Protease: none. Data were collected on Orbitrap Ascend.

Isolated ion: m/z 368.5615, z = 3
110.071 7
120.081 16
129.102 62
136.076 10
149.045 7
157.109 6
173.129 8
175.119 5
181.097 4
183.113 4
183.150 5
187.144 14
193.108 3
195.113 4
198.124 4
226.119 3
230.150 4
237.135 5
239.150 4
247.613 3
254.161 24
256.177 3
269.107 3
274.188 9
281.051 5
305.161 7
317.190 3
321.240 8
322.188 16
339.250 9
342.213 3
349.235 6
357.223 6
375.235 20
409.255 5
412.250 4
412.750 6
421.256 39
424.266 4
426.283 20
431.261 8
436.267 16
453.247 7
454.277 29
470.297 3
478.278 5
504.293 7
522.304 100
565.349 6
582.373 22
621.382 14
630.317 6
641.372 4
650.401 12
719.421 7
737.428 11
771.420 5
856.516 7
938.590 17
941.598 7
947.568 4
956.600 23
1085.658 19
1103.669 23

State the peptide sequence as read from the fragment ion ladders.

Given a precursor m/z of 368.5615 and a charge of 3+, the neutral mass equals 1102.663 Da.

The y ions, taken from the C-terminus, build up from water plus a proton (19.018):
y2 322.188: +303.170 = a gap that may be F + R (this step gives no order)
y3 421.256: +99.068 = V
y4 522.304: +101.048 = T
y5 650.401: +128.097 = K
y6 737.428: +87.027 = S
y8 947.568: +210.140 = a gap that may be L/I + P (this step gives no order)
From the last y ion to the whole peptide (MH+): 156.10 = R

Beginning at a proton (1.007), read the b ions from the N-terminus:
b2 254.161: +253.154 = a gap that may be P + R (this step gives no order)
b4 454.277: +200.116 = a gap that may be L/I + S, or T + V (this step gives no order)
b5 582.373: +128.096 = K
b? 938.590: +356.217 = a stretch that the mass alone does not identify
Going from the last b ion to the whole peptide (MH+ minus water): 147.07 = F

Given the precursor mass, the b ion at 254.161 and the y ion at 947.568 break bonds that are 97.05 apart: P
Given the precursor mass, the b ion at 254.161 and the y ion at 737.428 break bonds that are 113.09 apart: L/I
Given the precursor mass, the b ion at 938.590 and the y ion at 322.188 break bonds that are 156.10 apart: R

Spectrum assigned to RPLSKTVRF (calc. 1102.661 Da). These steps cannot tell L from I.

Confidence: almost certain
Peak identities:
imm. F 120.08
b3-18^2+ 175.12
int(KT) 230.15
b2-17 237.14
b2 254.16
int(VR) 256.18
y2-17 305.16
y5-17^2+ 317.19
y2 322.19
a3 339.25
b6^2+ 342.21
b3-18 349.24
int(TVR) 357.22
y3 421.26
a4 426.28
b4-18 436.27
b4 454.28
y4-18 504.29
y4 522.30
b5-17 565.35
b5 582.37
y5 650.40
y6-18 719.42
y6 737.43
b8 938.59
y8 947.57
p 1103.67